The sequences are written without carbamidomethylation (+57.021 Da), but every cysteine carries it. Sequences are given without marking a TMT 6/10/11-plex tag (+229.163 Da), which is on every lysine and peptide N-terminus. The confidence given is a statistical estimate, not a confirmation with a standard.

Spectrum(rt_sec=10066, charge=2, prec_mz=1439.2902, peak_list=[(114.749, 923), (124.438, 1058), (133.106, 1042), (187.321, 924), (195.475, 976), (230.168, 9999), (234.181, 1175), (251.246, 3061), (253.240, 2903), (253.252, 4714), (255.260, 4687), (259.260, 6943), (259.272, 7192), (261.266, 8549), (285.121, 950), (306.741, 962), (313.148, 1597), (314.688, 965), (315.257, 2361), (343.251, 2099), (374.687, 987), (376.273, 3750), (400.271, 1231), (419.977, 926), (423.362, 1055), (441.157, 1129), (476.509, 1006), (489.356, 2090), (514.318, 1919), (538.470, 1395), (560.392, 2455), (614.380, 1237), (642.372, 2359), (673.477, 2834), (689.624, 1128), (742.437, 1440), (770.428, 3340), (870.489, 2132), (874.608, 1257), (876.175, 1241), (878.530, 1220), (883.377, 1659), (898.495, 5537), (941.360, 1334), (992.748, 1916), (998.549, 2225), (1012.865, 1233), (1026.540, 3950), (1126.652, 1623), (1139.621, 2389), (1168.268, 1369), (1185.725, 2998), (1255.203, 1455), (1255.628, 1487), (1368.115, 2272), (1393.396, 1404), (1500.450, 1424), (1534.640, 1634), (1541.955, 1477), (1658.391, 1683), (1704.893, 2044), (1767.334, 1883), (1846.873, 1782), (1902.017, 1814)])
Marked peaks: 230.17 is cleaved tag, 313.15 is int. PNT, 315.26 is a1+, 343.25 is b1+, 376.27 is y1+, 400.27 is b2+, 489.36 is y2+, 514.32 is b3+, 560.39 is y3+, 614.38 is a4+, 642.37 is b4+, 673.48 is y4+, 742.44 is a5+, 770.43 is b5+, 870.49 is a6+, 898.50 is b6+, 998.55 is a7+, 1026.54 is b7+, 1139.62 is b8+, 1185.73 is y9+
Leading candidate: IGNQQQQLAFGYDPNTSLLAIK, probability 99%
Mods: only the fixed ones
Precursor error: -5.0 ppm
Source protein: Neutral alpha-glucosidase AB (MGAL_10B088361, A0A8B6E2Z9)
Observed mass: 2876.566 Da
Residues the ladder does not order: A9-D13, P14-L18

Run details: The specimen is from Mytilus galloprovincialis. Experimental condition: material: oocytes; multiplexed conditions: seawater control, DMSO 1.5 M, ethylene glycol 1.5 M, each cryoprotectant with flash freezing or monitored slow freezing; fraction: 7. The digesting enzyme was trypsin. Analysis was carried out on LTQ Orbitrap Elite.